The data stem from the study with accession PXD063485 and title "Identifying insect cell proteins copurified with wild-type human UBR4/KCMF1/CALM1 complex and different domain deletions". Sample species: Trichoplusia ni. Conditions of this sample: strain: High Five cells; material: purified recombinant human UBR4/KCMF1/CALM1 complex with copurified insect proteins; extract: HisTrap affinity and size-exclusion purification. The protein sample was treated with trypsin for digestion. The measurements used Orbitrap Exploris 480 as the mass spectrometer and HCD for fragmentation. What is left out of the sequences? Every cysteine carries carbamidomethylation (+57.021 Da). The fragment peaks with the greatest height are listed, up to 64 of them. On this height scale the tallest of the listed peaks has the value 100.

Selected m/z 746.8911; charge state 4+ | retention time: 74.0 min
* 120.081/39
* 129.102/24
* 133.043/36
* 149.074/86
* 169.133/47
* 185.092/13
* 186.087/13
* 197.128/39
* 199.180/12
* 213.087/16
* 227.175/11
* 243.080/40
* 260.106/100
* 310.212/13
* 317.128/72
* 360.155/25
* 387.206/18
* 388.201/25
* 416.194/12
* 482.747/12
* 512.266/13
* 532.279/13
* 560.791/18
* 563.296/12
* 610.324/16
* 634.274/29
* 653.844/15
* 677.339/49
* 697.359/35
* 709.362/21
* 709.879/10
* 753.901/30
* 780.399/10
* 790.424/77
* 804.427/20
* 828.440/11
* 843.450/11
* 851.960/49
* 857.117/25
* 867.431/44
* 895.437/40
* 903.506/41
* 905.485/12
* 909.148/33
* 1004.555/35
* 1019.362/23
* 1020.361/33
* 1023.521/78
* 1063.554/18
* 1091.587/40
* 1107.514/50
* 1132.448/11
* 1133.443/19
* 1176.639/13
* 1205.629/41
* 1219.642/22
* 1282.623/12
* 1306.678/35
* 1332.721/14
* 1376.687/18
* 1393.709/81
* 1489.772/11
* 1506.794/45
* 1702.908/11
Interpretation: MQGVSAPREPTQPVISTNSTILNMREK, very high
Mods: none; Elemental formula: C125H214N38O42S2; Backbone bonds with an ion: 15 of 26; Taxon: Trichoplusia ni; Observed mass: 2983.535 Da; Stretches of unproven order: M1-Q2, S5-A6, P7-Q12, P13-V14, M24-K27
Interpreted peaks: [(129.102, "y1-H2O"), (169.133, "int. PV-CO"), (186.087, "int. QG"), (197.128, "int. PV"), (199.180, "int. IL-CO"), (227.175, "int. IL"), (243.080, "b2-NH3"), (260.106, "b2"), (310.212, "int. PVI"), (317.128, "b3"), (387.206, "y6-NH3^2"), (388.201, "a4"), (416.194, "b4"), (563.296, "y4"), (653.844, "y11^2"), (677.339, "y5"), (697.359, "y12^2"), (709.362, "int. PREPTQ"), (753.901, "y13^2"), (790.424, "y6"), (804.427, "y21^3"), (843.450, "y15-NH3^2"), (851.960, "y15^2"), (857.117, "y23^3"), (903.506, "y7"), (909.148, "y25^3"), (1004.555, "y8"), (1091.587, "y9"), (1205.629, "y10"), (1282.623, "b12"), (1306.678, "y11"), (1376.687, "y12-NH3"), (1393.709, "y12"), (1489.772, "y13-NH3"), (1506.794, "y13"), (1702.908, "y15")]